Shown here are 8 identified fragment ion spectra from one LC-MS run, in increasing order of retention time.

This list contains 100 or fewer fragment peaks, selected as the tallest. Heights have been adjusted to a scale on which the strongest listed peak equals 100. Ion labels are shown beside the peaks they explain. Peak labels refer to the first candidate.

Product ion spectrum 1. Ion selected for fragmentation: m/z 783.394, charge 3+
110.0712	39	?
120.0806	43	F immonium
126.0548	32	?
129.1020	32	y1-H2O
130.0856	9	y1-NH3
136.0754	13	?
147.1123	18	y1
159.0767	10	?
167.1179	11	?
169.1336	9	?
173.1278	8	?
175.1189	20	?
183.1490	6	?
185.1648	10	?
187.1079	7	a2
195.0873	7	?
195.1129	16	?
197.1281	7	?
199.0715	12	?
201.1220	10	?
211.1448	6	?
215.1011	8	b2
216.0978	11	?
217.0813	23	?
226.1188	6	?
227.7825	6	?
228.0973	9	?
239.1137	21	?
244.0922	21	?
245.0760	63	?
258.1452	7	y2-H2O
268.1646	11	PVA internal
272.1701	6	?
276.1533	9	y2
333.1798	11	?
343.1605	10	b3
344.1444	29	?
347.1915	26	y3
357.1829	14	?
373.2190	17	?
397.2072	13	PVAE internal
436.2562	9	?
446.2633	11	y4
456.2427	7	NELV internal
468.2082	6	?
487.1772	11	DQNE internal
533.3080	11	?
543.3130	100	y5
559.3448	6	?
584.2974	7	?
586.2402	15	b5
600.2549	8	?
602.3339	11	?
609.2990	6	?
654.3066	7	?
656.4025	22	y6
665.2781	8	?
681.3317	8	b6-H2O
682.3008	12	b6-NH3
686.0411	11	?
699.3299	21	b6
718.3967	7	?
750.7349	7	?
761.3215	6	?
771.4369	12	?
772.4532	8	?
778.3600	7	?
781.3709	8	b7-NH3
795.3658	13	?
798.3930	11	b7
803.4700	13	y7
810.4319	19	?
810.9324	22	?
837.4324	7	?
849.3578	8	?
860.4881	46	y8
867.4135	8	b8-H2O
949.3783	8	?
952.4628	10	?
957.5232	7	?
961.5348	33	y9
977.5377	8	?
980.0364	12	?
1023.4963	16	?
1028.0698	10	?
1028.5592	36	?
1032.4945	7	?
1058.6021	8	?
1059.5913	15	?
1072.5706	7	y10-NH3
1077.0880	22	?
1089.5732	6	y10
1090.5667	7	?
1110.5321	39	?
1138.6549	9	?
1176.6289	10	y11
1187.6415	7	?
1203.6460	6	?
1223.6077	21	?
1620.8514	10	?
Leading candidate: VDQNELVSASESQTGFLPVAEK
Match confidence: confident, 99%

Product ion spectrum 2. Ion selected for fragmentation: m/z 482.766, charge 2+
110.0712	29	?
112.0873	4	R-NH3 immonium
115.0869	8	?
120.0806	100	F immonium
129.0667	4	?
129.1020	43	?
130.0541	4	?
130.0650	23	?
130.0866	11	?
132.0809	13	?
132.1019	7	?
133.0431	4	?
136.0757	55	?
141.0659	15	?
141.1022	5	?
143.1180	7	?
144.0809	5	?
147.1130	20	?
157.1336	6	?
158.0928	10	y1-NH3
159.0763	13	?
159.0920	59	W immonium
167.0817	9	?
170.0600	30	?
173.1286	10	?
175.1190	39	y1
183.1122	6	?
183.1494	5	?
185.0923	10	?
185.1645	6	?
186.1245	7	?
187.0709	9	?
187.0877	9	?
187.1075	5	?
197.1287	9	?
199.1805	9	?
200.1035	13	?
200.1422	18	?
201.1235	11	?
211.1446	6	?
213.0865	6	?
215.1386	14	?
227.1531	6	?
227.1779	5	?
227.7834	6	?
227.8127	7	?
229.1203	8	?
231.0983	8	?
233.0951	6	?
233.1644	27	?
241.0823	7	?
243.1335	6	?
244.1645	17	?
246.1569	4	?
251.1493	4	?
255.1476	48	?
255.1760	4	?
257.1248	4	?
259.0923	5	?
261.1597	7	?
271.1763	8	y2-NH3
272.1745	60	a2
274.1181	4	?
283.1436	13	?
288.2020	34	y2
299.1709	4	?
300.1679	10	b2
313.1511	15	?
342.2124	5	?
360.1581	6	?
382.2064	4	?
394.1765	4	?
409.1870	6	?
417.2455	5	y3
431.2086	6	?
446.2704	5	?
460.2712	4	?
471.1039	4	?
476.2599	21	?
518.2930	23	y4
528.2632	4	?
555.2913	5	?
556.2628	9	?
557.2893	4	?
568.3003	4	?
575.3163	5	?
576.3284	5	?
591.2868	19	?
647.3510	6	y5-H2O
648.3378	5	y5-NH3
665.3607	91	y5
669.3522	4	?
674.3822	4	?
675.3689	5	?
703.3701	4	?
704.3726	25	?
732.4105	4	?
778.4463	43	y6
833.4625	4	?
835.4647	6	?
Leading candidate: WLFTEIR
Match confidence: confident, 99%

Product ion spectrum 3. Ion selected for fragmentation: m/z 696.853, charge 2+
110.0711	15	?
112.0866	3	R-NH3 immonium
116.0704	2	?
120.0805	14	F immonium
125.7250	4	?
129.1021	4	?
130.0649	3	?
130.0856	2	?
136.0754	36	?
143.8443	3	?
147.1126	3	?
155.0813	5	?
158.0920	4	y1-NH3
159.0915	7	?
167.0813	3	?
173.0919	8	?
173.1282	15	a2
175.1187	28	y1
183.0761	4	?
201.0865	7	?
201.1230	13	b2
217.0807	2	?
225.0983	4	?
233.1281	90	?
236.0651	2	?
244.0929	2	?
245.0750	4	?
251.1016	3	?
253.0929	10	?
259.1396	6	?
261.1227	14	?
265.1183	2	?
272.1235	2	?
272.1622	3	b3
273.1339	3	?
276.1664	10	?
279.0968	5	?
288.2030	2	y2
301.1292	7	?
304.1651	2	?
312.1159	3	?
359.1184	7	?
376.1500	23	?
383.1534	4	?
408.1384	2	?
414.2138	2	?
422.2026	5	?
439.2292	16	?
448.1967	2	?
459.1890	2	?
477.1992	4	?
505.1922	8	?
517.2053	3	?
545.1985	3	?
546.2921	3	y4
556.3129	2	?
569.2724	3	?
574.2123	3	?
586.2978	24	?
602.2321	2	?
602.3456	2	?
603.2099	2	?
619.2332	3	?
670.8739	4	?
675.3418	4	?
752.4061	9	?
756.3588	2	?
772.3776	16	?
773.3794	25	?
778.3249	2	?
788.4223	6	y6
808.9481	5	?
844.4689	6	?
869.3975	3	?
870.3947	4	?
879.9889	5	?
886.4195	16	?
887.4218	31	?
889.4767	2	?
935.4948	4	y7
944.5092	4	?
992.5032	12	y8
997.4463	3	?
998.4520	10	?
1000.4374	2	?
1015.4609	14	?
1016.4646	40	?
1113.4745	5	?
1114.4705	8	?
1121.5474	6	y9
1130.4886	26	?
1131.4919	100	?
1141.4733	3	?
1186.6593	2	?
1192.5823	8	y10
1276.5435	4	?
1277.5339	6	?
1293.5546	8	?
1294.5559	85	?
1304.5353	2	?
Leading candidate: SLAEGFLEEELR
Match confidence: probable, 90%

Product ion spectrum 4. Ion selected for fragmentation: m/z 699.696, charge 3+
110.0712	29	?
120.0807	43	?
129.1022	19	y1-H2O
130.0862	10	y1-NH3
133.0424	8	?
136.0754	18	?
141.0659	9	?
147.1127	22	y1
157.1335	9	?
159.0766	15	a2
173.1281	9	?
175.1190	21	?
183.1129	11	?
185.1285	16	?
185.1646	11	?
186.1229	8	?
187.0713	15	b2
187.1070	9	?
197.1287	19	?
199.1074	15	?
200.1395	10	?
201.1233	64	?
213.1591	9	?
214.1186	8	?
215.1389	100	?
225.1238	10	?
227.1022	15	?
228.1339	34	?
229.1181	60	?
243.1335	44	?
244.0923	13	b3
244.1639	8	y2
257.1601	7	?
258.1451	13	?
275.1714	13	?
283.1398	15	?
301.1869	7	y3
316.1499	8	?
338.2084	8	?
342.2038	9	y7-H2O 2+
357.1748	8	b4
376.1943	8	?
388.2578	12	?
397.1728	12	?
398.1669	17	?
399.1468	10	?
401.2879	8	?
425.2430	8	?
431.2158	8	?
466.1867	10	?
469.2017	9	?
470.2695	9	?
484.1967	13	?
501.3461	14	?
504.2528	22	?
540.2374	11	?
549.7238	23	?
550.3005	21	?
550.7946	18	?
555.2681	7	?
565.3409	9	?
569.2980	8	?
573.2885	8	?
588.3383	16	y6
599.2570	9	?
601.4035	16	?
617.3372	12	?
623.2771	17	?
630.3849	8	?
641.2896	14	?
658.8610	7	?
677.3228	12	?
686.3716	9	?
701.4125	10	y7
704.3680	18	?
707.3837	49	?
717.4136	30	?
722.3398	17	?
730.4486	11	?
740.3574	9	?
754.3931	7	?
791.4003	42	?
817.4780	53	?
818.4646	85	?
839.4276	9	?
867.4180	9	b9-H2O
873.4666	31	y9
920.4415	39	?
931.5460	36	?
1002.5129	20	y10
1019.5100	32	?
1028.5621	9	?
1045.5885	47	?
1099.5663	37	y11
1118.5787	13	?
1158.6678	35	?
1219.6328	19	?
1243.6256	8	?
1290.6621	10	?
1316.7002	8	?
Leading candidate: GEGLDVNVTLPEGDISISGPK
Match confidence: probable, 90%

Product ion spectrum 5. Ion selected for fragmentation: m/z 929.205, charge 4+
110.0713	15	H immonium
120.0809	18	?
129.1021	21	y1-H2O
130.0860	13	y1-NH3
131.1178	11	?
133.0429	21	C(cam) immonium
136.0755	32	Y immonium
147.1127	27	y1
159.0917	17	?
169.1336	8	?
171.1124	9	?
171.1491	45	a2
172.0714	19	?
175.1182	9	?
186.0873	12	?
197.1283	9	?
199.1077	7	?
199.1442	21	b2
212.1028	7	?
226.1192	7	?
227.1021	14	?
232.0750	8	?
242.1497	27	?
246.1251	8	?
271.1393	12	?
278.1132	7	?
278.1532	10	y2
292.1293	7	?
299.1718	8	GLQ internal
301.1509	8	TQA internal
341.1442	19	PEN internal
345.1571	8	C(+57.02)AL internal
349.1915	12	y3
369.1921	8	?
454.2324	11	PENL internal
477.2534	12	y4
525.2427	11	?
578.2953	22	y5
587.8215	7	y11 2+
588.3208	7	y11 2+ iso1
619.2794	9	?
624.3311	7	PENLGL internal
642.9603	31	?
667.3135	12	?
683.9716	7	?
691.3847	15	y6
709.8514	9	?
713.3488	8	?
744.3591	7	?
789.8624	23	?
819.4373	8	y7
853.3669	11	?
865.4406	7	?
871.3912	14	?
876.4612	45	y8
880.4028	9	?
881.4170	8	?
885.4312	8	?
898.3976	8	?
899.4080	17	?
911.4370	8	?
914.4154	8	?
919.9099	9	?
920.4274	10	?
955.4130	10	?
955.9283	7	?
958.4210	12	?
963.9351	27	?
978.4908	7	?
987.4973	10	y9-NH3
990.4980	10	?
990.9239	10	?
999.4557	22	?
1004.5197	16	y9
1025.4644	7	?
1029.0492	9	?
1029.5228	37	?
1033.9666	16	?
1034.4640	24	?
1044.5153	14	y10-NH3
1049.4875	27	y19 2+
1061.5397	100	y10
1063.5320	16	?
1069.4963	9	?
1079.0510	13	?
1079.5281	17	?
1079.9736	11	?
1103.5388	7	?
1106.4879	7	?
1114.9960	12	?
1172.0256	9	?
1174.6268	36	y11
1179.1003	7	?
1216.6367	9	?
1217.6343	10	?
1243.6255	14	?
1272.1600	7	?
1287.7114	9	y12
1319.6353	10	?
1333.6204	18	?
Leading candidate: VVPENLGLQEGTHELC(+57.02)YNAAC(+57.02)ALIGQGQLTQAMK
Match confidence: probable, 90%

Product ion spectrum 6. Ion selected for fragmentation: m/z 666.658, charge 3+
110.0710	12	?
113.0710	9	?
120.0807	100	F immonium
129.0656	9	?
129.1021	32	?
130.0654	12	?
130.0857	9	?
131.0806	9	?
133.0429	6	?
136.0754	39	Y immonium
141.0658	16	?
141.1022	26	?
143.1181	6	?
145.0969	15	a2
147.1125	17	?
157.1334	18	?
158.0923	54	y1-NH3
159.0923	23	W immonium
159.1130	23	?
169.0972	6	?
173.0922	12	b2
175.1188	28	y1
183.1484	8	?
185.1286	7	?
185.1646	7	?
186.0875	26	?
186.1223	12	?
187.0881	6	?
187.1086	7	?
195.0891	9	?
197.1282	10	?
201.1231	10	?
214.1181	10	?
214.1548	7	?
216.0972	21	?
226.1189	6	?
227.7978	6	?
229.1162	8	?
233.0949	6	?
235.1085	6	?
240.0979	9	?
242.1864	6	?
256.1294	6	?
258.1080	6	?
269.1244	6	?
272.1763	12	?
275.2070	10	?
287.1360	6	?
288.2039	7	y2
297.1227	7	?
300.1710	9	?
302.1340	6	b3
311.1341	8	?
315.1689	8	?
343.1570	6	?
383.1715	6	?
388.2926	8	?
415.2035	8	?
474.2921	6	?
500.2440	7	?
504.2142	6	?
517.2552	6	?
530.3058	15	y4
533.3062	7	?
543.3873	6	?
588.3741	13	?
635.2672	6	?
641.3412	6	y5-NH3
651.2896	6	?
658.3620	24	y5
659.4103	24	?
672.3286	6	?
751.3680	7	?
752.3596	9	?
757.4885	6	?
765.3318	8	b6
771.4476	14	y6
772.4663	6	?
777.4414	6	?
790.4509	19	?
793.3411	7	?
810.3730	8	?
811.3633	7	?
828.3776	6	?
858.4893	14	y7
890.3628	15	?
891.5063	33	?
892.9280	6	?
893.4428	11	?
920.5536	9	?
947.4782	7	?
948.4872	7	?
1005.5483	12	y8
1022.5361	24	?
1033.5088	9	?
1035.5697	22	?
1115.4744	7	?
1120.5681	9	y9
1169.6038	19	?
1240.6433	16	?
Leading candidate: TAEWYNIDFSLQNQLR
Match confidence: confident, 99%

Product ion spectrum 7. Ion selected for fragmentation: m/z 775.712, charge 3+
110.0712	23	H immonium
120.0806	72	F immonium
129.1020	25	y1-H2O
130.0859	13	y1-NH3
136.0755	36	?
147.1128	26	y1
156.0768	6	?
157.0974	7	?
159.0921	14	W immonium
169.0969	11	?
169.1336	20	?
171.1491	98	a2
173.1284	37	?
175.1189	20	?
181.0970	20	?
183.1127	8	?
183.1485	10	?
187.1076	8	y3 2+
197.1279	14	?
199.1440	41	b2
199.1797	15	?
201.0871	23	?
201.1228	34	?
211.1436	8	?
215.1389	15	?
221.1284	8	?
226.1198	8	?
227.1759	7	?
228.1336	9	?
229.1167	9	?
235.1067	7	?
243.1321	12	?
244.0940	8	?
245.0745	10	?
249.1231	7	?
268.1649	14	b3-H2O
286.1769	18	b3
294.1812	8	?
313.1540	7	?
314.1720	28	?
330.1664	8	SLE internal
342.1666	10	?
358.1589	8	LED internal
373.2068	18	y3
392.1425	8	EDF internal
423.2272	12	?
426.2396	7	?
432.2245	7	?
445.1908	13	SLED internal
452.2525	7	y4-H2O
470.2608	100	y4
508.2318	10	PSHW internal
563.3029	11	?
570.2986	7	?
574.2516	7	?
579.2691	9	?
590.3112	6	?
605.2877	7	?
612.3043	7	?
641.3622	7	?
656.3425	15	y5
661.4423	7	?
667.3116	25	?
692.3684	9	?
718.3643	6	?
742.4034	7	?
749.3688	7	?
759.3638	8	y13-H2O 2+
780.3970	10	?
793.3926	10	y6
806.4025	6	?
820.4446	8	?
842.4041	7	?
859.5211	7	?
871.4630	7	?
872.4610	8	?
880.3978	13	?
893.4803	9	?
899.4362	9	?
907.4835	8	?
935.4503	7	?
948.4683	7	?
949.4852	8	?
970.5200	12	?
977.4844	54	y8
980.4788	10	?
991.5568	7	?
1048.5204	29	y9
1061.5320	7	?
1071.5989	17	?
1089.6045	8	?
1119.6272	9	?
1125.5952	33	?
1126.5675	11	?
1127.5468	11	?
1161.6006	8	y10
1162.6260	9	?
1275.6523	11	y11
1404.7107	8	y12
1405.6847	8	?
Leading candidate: VVSLEDFMENLAPSHWPPEK
Match confidence: confident, 99%

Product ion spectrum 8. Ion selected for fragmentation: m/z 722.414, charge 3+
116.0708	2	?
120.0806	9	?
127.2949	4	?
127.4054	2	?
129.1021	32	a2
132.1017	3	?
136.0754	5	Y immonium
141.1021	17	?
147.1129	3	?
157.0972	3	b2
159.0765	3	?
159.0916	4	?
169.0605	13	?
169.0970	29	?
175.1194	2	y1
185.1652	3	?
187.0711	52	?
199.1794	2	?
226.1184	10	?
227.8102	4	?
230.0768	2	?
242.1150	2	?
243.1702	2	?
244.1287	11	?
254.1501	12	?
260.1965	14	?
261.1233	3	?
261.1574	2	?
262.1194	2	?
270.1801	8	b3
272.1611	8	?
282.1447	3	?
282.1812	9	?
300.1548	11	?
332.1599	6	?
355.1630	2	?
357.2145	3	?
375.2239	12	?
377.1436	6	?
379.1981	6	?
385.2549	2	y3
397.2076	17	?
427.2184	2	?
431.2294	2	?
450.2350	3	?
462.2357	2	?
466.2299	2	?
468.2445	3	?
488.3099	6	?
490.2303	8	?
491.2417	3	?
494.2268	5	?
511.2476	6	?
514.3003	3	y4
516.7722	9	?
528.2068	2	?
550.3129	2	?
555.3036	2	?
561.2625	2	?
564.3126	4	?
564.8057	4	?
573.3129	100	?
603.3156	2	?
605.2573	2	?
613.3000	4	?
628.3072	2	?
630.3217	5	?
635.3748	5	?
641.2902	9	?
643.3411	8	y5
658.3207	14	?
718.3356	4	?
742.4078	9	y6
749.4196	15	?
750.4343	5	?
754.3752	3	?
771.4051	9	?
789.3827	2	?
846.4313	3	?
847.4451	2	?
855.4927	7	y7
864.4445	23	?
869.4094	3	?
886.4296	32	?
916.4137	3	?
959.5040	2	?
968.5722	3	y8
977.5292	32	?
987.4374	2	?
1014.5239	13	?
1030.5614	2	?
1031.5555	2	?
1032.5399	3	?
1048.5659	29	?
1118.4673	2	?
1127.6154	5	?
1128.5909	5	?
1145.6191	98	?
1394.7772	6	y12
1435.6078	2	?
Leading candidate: GVLAPYAVPSELLLVEEIPR
Match confidence: probable, 90%

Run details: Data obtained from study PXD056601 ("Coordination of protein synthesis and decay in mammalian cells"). Organism(s): Mus musculus. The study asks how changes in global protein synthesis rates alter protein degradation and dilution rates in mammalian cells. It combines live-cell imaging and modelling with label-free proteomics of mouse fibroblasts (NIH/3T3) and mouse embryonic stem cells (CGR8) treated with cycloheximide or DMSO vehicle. Peptides were produced with trypsin as the protease. Acquired on Orbitrap Exploris 480 with HCD.